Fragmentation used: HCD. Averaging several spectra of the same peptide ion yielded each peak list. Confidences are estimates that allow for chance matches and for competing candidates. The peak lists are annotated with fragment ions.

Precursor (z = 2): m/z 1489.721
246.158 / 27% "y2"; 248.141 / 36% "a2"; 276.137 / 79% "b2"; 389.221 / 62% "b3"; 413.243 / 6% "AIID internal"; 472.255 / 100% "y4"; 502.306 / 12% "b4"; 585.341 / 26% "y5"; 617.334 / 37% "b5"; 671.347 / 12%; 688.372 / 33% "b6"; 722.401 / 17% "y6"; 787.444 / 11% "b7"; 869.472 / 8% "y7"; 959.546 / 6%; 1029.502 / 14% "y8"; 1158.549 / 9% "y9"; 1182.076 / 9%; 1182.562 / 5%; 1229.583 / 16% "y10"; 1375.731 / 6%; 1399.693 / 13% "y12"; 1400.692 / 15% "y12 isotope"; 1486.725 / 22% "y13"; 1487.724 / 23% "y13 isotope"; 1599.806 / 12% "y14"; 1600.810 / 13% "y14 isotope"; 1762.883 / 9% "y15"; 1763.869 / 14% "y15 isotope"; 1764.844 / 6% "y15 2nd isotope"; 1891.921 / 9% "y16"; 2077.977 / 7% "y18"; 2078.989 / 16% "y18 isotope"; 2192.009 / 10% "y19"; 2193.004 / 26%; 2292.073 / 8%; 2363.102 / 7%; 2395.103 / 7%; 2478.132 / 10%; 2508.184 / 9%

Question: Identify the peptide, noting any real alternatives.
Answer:
  [Carbamidomethyl]-FAIIDAVNGEEYLSGLAEC[Carbamidomethyl]FHLPEAR 99%

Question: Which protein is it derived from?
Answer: Acetate kinase (ackA, P0A6A3), residues 18 to 43.

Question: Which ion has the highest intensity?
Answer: You are looking at y4 at m/z 472.255, which corresponds to the last 4 residues (PEAR), charge 1+.

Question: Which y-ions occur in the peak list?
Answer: y2, y4, y5, y6, y7, y8, y9, y10, y12, y13, y14, y15, y16, y18 and y19.